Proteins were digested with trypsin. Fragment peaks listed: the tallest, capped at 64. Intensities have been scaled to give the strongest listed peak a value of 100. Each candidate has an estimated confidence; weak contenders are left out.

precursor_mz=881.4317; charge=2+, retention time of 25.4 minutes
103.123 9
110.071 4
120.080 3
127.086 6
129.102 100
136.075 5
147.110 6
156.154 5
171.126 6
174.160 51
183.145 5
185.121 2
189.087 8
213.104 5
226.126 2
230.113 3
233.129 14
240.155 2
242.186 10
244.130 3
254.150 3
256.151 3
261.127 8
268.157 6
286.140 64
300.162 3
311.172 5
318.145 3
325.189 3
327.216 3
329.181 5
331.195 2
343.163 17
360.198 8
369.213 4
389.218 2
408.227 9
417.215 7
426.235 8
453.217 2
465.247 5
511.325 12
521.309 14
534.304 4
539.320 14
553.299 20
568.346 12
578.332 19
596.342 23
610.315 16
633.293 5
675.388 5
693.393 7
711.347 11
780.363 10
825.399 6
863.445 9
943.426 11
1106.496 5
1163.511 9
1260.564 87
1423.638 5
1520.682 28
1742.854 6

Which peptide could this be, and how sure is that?
LKPYPGYYFTGDGAGR
Estimated probability: 99%

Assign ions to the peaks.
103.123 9 unassigned
110.071 4 unassigned
120.080 3 immonium F
127.086 6 unassigned
129.102 100 unassigned
136.075 5 immonium Y
147.110 6 unassigned
156.154 5 unassigned
171.126 6 unassigned
174.160 51 unassigned
183.145 5 unassigned
185.121 2 unassigned
189.087 8 unassigned
213.104 5 unassigned
226.126 2 unassigned
230.113 3 unassigned
233.129 14 unassigned
240.155 2 unassigned
242.186 10 b2
244.130 3 unassigned
254.150 3 unassigned
256.151 3 unassigned
261.127 8 unassigned
268.157 6 unassigned
286.140 64 unassigned
300.162 3 unassigned
311.172 5 unassigned
318.145 3 internal YPG
325.189 3 unassigned
327.216 3 unassigned
329.181 5 unassigned
331.195 2 unassigned
343.163 17 unassigned
360.198 8 y4
369.213 4 unassigned
389.218 2 internal KPY
408.227 9 unassigned
417.215 7 unassigned
426.235 8 unassigned
453.217 2 unassigned
465.247 5 unassigned
511.325 12 unassigned
521.309 14 unassigned
534.304 4 unassigned
539.320 14 unassigned
553.299 20 unassigned
568.346 12 unassigned
578.332 19 unassigned
596.342 23 unassigned
610.315 16 unassigned
633.293 5 y7
675.388 5 unassigned
693.393 7 unassigned
711.347 11 unassigned
780.363 10 y8
825.399 6 unassigned
863.445 9 unassigned
943.426 11 y9
1106.496 5 y10
1163.511 9 y11
1260.564 87 y12
1423.638 5 y13
1520.682 28 y14
1742.854 6 unassigned

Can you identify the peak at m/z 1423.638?
The ion observed at m/z 1423.638 is y13. It represents the last 13 residues (YPGYYFTGDGAGR), charge 1+.

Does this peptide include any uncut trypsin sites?
Count: 0.